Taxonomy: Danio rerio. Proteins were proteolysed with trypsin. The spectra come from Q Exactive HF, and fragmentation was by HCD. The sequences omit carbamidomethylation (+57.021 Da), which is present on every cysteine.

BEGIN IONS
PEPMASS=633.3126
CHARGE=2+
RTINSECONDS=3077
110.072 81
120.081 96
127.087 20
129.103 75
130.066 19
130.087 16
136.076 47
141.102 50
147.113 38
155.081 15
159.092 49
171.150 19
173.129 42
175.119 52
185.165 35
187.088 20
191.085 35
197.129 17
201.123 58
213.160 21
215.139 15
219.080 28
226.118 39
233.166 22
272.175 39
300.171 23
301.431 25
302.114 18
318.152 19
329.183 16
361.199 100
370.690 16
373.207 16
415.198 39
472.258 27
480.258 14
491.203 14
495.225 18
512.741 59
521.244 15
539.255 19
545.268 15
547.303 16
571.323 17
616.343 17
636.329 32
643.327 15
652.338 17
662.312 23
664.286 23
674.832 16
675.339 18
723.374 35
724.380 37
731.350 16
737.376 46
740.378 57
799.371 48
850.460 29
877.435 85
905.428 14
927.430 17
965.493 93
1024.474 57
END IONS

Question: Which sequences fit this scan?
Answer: AGLPQHWDWR
Probability correct: 99%

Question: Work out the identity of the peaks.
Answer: 175.119 is y1, 361.199 is y2, 662.312 is y4, 799.371 is y5, 927.430 is y6, 1024.474 is y7, 512.741 is y7 2+, 905.428 is b8, 877.435 is a8, 664.286 is PQHWD internal, 110.072 is immonium H, 159.092 is immonium W

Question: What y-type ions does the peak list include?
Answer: y1, y2, y4, y5, y6 and y7.

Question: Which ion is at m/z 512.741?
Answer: The ion at m/z 512.741 is y7 2+, corresponding to the last 7 residues (PQHWDWR), charge 2+.